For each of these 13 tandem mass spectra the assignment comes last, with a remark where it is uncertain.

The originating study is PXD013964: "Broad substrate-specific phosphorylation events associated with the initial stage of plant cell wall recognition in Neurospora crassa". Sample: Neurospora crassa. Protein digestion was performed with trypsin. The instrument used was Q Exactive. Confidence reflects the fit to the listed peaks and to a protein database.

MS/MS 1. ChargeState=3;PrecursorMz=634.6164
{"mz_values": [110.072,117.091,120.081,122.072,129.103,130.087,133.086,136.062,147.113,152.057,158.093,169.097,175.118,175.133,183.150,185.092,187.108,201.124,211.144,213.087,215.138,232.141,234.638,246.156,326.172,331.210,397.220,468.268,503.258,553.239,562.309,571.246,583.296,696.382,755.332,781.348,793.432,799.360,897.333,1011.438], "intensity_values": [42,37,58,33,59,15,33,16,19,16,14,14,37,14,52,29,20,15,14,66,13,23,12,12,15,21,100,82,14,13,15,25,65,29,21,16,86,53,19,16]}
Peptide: ERTS[Phospho]DIDPDPLDHVGR (prob. 75%) / ERT[Phospho]SDIDPDPLDHVGR (prob. 25%)
These differ only in where the modification sits.
Species: Neurospora crassa; Measured neutral mass: 1900.827 Da
Marked peaks (first sequence): 110.07 [immonium H], 158.09 [y1-NH3], 175.12 [y1], 183.15 [int PL-CO], 185.09 [int DP-CO], 211.14 [int PL], 213.09 [int DP], 232.14 [y2], 234.64 [y4++], 326.17 [int IDP], 331.21 [y3], 397.22 [y7++], 468.27 [y4], 503.26 [y9++], 571.25 [b5-H3PO4], 583.30 [y5], 696.38 [y6], 793.43 [y7], 799.36 [b7-H3PO4], 897.33 [b7], 1011.44 [b9-H3PO4]

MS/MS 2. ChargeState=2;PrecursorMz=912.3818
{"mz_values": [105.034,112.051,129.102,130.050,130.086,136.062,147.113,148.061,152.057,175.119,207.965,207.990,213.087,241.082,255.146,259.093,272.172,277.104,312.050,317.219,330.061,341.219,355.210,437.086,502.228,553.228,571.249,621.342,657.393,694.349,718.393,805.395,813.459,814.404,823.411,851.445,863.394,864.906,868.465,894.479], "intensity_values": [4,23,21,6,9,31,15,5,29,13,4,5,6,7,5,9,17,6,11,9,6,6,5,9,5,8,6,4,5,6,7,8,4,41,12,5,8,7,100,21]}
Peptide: TERDS[Phospho]GQSQTGS[Phospho]LGLK (prob. 35%) / TERDS[Phospho]GQSQT[Phospho]GSLGLK (prob. 20%) / TERDSGQS[Phospho]QTGS[Phospho]LGLK (prob. 15%) / TERDS[Phospho]GQS[Phospho]QTGSLGLK (prob. 5%) / another sequence or form (prob. 25%)
These differ only in where the modification sits.
Measured neutral mass: 1822.749 Da
Marked peaks (first sequence): 129.10 [y1-H2O], 130.09 [y1-NH3], 147.11 [y1], 213.09 [b2-H2O], 317.22 [y3], 502.23 [b4], 571.25 [b5-H3PO4], 657.39 [y7-H3PO4], 863.39 [precursor-H3PO4++]

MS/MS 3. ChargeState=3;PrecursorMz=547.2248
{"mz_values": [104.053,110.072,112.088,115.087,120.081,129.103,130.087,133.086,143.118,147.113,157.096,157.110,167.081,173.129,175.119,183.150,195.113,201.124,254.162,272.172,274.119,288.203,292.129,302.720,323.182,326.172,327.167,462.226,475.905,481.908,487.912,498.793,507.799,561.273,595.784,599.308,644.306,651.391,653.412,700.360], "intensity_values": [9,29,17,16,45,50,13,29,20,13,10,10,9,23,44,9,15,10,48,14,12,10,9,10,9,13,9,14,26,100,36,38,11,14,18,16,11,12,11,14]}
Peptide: RPS[Phospho]FGS[Phospho]MTGMRPR (prob. 85%) / RPS[Phospho]FGSMT[Phospho]GMRPR (prob. 5%)
These differ only in where the modification sits.
Theoretical neutral mass: 1638.6561 Da; Bonds covered: 3 of 12; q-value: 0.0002; Species: Neurospora crassa; Measured neutral mass: 1638.653 Da; Order taken from the database: R1-P2, S3-R11
Marked peaks (first sequence): 104.05 [immonium M], 112.09 [immonium R-NH3], 120.08 [immonium F], 157.11 [y1-H2O], 175.12 [y1], 254.16 [b2], 272.17 [y2], 323.18 [b3-H3PO4], 561.27 [y10-H3PO4++], 599.31 [y5-NH3], 700.36 [y6-NH3]

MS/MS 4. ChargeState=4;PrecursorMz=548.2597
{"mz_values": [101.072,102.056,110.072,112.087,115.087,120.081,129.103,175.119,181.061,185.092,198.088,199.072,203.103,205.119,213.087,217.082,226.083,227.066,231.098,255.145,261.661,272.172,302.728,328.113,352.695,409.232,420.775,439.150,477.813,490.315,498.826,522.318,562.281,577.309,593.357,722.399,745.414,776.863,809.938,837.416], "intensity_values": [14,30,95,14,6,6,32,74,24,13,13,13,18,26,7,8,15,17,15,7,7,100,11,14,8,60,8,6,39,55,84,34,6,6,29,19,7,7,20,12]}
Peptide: QDTEETVRKS[Phospho]VDEALHPR (prob. 60%) / QDTEET[Phospho]VRKSVDEALHPR (prob. 35%)
These differ only in where the modification sits.
Species: Neurospora crassa; Measured neutral mass: 2189.010 Da
Marked peaks (first sequence): 101.07 [a1], 102.06 [immonium E], 110.07 [immonium H], 112.09 [immonium R-NH3], 175.12 [y1], 199.07 [int DT-H2O], 203.10 [int TE-CO], 205.12 [y3++], 213.09 [int TE-H2O], 217.08 [int DT], 226.08 [b2-H2O], 227.07 [b2-NH3], 231.10 [int TE], 255.15 [y2-NH3], 261.66 [y4++], 272.17 [y2], 328.11 [b3-NH3], 352.70 [y6-H2O++], 409.23 [y3], 522.32 [y4], 593.36 [y5], 722.40 [y6], 745.41 [y13-H3PO4++], 809.94 [y14-H3PO4++], 837.42 [y7]

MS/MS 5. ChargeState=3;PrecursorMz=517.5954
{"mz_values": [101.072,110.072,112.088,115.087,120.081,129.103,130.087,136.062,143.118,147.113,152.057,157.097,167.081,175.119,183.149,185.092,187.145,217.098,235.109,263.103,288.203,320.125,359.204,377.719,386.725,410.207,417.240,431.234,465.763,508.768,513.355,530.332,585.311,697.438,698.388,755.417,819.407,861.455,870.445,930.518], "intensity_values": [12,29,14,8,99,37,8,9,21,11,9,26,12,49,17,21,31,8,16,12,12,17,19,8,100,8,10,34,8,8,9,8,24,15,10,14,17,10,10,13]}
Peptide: GAPSPLPS[Phospho]PHLLER (prob. 90%)
Theoretical neutral mass: 1549.7654 Da; Bonds covered: 4 of 13; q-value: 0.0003; Species: Neurospora crassa; Measured neutral mass: 1549.764 Da; Order taken from the database: G1-P5, L6-H10, L12-E13
Marked peaks: 101.07 [a2], 110.07 [immonium H], 112.09 [immonium R-NH3], 175.12 [y1], 410.21 [b5], 417.24 [y3], 465.76 [y8-H3PO4++], 530.33 [y4], 698.39 [y13-H3PO4++], 930.52 [y8-H3PO4]

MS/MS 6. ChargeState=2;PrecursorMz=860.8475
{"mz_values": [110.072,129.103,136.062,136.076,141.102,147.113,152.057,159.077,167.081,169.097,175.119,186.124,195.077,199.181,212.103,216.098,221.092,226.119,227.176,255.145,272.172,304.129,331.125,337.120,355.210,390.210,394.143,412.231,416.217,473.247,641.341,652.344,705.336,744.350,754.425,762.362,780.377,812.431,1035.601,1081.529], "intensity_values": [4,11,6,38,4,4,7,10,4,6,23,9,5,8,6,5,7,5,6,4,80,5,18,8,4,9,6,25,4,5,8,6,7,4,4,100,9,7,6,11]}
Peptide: TGGDIPDDIS[Phospho]VAASS[Phospho]R (prob. 50%) / TGGDIPDDIS[Phospho]VAAS[Phospho]SR (prob. 35%)
These differ only in where the modification sits.
Species: Neurospora crassa; Measured neutral mass: 1719.680 Da
Marked peaks (first sequence): 159.08 [b2], 175.12 [y1], 216.10 [b3], 331.13 [b4], 473.25 [y5-H3PO4]

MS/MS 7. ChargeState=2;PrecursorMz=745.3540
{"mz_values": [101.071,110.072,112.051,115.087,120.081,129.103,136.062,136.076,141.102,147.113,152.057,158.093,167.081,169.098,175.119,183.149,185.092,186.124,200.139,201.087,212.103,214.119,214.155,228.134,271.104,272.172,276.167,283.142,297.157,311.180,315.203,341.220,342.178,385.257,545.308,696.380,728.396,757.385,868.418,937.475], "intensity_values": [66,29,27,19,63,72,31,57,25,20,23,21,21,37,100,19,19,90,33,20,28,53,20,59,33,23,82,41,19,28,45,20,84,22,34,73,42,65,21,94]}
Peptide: NVQLPT[Phospho]PDEQLR (prob. 99%)
Theoretical neutral mass: 1488.6974 Da; Bonds covered: 5 of 11; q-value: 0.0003; Species: Neurospora crassa; Measured neutral mass: 1488.693 Da; Order taken from the database: N1-V2, L4-T6, P7-D8, E9-L11
Marked peaks: 101.07 [immonium Q], 158.09 [y1-NH3], 175.12 [y1], 186.12 [a2], 214.12 [b2], 341.22 [int VQL], 342.18 [b3], 545.31 [y4], 757.39 [y6], 937.48 [y8-H3PO4]

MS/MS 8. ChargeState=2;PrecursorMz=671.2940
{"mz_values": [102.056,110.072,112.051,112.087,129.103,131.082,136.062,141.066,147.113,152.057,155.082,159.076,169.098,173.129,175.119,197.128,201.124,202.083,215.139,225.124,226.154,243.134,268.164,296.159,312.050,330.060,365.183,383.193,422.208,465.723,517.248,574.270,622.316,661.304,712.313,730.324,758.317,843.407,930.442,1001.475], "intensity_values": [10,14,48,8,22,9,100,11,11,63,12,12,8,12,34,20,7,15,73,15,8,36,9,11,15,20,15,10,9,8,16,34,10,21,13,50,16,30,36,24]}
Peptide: ELASLS[Phospho]SGGGNNR (prob. 98%)
Theoretical neutral mass: 1340.5722 Da; Bonds covered: 5 of 12; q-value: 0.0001; Species: Neurospora crassa; Measured neutral mass: 1340.573 Da; Order taken from the database: E1-L2, A3-S6, G9-N12
Marked peaks: 102.06 [a1], 112.09 [immonium R-NH3], 131.08 [int AS-CO], 141.07 [int AS-H2O], 159.08 [int AS], 173.13 [int SL-CO], 175.12 [y1], 201.12 [int SL], 202.08 [int SGG], 215.14 [a2], 225.12 [b2-H2O], 243.13 [b2], 296.16 [b3-H2O], 383.19 [b4-H2O], 422.21 [y9-H3PO4++], 465.72 [y10-H3PO4++], 517.25 [y5], 574.27 [y6], 661.30 [y7], 730.32 [y8-H3PO4], 843.41 [y9-H3PO4], 930.44 [y10-H3PO4], 1001.48 [y11-H3PO4]

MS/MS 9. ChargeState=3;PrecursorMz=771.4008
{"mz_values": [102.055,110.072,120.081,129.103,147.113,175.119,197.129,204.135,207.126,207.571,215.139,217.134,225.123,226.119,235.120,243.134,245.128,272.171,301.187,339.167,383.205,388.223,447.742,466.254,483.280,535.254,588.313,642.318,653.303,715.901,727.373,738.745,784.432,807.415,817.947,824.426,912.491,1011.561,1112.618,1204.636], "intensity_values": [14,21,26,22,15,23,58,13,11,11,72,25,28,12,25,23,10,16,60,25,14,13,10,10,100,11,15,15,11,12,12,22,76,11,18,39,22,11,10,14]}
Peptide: SRRT[Phospho]PPPQSLTVQPVTSPQR (prob. 50%) / S[Phospho]RRTPPPQSLTVQPVTSPQR (prob. 40%) / another sequence or form (prob. 10%)
These differ only in where the modification sits.
Species: Neurospora crassa; Measured neutral mass: 2311.181 Da
Marked peaks (first sequence): 175.12 [y1], 383.21 [y3-NH3], 447.74 [y8-H2O++], 483.28 [b4-H3PO4], 535.25 [b9-H2O++], 588.31 [y5], 642.32 [b11-H2O++], 715.90 [b13-H3PO4++], 738.75 [precursor-H3PO4+++], 784.43 [y7], 817.95 [y15++], 912.49 [y8], 1011.56 [y9]

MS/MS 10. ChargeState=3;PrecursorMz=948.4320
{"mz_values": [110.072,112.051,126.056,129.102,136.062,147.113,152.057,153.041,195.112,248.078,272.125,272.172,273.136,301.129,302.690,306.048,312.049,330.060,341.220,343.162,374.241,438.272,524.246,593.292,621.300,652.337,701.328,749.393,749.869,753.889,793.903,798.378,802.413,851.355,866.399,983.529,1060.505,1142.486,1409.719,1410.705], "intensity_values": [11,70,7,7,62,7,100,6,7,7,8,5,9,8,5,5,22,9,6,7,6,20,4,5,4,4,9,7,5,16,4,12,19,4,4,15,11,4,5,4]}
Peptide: T[Phospho]MTHTATSNTNPPPSNQPQQQQGGIK (prob. 20%) / TMTHT[Phospho]ATSNTNPPPSNQPQQQQGGIK (prob. 10%) / TMT[Phospho]HTATSNTNPPPSNQPQQQQGGIK (prob. 10%) / TMTHTATS[Phospho]NTNPPPSNQPQQQQGGIK (prob. 5%) / another sequence or form (prob. 55%)
These differ only in where the modification sits.
Measured neutral mass: 2842.274 Da
Marked peaks (first sequence): 110.07 [immonium H], 129.10 [y1-H2O], 147.11 [y1], 374.24 [y4], 753.89 [y14++], 793.90 [y15-NH3++], 802.41 [y15++], 983.53 [y9], 1142.49 [b11-H3PO4], 1409.72 [y13]

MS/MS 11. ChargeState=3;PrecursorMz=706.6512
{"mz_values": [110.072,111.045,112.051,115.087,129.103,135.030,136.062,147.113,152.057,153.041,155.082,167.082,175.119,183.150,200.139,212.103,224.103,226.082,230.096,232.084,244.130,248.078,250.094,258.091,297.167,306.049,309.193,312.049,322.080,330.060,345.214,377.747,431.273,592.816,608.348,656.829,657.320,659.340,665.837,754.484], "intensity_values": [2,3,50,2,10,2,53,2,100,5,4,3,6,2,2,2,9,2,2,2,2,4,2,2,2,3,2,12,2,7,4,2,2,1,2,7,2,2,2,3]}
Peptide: KAVKDES[Phospho]S[Phospho]DDEPLAKPTK (prob. 60%) / another sequence or form (prob. 40%)
Measured neutral mass: 2116.932 Da
Marked peaks: 129.10 [y1-H2O], 147.11 [y1], 200.14 [b2], 345.21 [y3], 377.75 [y7++], 754.48 [y7]

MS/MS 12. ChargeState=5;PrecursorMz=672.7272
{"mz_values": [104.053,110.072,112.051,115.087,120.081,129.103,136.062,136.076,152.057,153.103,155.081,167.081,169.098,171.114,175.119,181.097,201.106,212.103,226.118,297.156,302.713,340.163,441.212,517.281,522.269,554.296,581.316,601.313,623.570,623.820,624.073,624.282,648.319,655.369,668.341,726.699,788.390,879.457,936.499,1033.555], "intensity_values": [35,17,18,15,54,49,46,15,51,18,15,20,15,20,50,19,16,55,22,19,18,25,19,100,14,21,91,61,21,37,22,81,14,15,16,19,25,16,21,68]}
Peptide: S[Phospho]GSLNINPNPAGPGAAPTMIASPMPGGQLPATHR (prob. 35%) / SGS[Phospho]LNINPNPAGPGAAPTMIASPMPGGQLPATHR (prob. 25%) / another sequence or form (prob. 40%)
These differ only in where the modification sits.
Measured neutral mass: 3358.600 Da
Marked peaks (first sequence): 104.05 [immonium M], 110.07 [immonium H], 175.12 [y1], 212.10 [int GPG], 226.12 [int PAG], 297.16 [int PGAA], 340.16 [int NPAG], 441.21 [b5-H3PO4], 517.28 [y10++], 554.30 [b6-H3PO4], 581.32 [y5], 668.34 [b7-H3PO4], 936.50 [y9], 1033.56 [y10]

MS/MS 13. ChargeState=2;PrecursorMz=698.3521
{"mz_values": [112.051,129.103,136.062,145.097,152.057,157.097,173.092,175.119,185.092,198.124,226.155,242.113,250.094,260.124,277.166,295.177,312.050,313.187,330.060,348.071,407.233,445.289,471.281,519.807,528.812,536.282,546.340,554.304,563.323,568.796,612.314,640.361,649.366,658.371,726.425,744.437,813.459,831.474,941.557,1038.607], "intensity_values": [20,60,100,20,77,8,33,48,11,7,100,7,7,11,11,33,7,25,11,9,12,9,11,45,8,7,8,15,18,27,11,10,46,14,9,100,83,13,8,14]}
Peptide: TASPKS[Phospho]PTTAAKR (prob. 99%)
Theoretical neutral mass: 1394.6919 Da; Bonds covered: 6 of 12; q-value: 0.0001; Species: Neurospora crassa; Measured neutral mass: 1394.690 Da; Order taken from the database: T1-A2, P4-S6, P7-T8, A10-K12
Marked peaks: 145.10 [a2], 157.10 [int SP-CO], 173.09 [b2], 175.12 [y1], 185.09 [int SP], 226.16 [int PK], 242.11 [b3-H2O], 260.12 [b3], 295.18 [int SPK-H2O], 313.19 [int SPK], 407.23 [y8-H3PO4++], 445.29 [y4], 471.28 [y9-H3PO4++], 519.81 [y10-H3PO4++], 546.34 [y5], 563.32 [y11-H3PO4++], 568.80 [y10++], 612.31 [y11++], 649.37 [precursor-H3PO4++], 726.43 [y7-H2O], 744.44 [y7], 813.46 [y8-H3PO4], 941.56 [y9-H3PO4], 1038.61 [y10-H3PO4]